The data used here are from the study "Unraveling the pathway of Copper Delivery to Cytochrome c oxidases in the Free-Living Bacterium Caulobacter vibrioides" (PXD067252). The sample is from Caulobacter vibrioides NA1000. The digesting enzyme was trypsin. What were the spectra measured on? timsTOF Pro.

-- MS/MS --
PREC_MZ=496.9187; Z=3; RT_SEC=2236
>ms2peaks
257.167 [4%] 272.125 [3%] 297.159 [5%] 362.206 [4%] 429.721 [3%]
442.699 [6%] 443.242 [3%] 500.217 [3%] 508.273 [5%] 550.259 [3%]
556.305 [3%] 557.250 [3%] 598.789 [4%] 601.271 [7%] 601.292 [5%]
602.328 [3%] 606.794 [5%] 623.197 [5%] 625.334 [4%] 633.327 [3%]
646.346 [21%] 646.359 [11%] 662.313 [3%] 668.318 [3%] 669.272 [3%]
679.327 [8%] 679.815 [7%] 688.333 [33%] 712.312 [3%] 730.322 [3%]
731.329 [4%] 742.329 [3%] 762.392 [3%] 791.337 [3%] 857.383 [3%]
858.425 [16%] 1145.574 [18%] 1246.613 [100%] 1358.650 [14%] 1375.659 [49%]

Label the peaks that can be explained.
646.346 is y4; 858.425 is y6 +PD; 429.721 is y6 2+; 1145.574 is y8 +MR; 1246.613 is y9 +T; 1375.659 is y10 +E; 688.333 is y10 2+; 443.242 is y3-NH3; 1358.650 is y10-NH3; 679.327 is y10-H2O 2+; 679.815 is y10-NH3 2+

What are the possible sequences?
LETMRPDWWVR
Confidence: very strong, 99%

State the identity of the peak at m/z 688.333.
At m/z 688.333 the ion is y10 2+, which denotes the last 10 residues (ETMRPDWWVR), charge 2+.

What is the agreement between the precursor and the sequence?
The error is -0.1 ppm relative to the theoretical m/z of 496.9187.

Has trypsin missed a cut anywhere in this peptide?
No missed cleavages.